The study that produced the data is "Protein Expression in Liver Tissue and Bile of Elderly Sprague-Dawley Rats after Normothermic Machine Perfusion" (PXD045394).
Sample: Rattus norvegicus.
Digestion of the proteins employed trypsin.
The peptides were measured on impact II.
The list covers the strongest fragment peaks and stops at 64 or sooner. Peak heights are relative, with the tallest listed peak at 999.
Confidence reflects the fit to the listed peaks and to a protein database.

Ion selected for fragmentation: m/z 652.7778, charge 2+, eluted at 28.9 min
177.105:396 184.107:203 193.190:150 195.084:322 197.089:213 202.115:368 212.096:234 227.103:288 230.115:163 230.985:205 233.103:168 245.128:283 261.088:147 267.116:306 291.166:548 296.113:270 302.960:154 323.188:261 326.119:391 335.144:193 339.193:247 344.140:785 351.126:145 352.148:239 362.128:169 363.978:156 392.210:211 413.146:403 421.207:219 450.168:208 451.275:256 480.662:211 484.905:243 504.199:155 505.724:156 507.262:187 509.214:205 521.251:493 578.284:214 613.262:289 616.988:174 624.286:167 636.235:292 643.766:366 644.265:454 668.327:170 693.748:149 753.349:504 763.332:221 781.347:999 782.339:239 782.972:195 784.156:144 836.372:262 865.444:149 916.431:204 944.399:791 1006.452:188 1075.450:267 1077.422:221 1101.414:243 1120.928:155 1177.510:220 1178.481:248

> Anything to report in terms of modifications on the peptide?
No, there is none to report.

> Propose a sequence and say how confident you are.
QTMYEMETSGK
Confidence: 99%
Close rivals: none

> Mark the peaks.
202.12	a2
230.12	b2
291.17	y3
392.21	y4
521.25	y5
636.24	b5-NH3
643.77	prec-H2O^2
644.27	prec-NH3^2
763.33	y7-H2O
781.35	y7
944.40	y8
1075.45	y9
1101.41	b9

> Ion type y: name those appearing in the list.
y3, y4, y5, y7, y8 and y9.

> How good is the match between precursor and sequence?
The theoretical m/z is 652.7785, which gives an error of -1.1 ppm.

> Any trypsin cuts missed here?
None present.